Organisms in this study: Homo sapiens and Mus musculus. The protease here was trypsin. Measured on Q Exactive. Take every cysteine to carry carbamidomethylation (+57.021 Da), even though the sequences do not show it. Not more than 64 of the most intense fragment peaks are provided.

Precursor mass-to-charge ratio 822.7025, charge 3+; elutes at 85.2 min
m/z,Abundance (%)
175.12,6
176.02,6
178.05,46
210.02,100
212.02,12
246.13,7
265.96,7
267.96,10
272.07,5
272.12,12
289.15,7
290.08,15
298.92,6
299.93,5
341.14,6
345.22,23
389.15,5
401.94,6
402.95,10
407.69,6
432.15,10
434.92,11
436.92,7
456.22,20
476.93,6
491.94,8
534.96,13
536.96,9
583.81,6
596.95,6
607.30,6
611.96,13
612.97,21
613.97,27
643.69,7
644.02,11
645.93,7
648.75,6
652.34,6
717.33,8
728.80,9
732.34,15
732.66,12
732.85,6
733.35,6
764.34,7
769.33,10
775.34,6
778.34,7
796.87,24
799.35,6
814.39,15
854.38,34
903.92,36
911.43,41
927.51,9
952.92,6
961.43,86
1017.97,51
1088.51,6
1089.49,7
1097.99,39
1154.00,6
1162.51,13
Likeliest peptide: AAECLDVDECHRVPPPCDLGR 99%
Mods: only the fixed ones; Formula: C100H160N32O35S3; Error: -1.2 ppm; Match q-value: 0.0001; From protein: Latent-transforming growth factor beta-binding protein 4 (LTBP4, Q8N2S1); Taxon: Homo sapiens; Measured neutral mass: 2465.086 Da; Order not shown by the fragments: E9-C10, P16-D18, L19-G20
Explained peaks: 175.12: y1, 272.07: internal-EC-H2O, 272.12: b3, 290.08: internal-EC, 345.22: y3, 389.15: internal-CLD, 407.69: y7^2, 432.15: b4, 456.22: y8^2, 583.81: y10^2, 652.34: y11^2, 717.33: y6, 728.80: b12^2, 769.33: b13-H2O^2, 775.34: y19^3, 778.34: b13^2, 796.87: y13^2, 814.39: y7, 854.38: y14^2, 903.92: y15^2, 911.43: y8, 952.92: y16-NH3^2, 961.43: y16^2, 1017.97: y17^2, 1089.49: y18-NH3^2, 1097.99: y18^2, 1154.00: y19-NH3^2, 1162.51: y19^2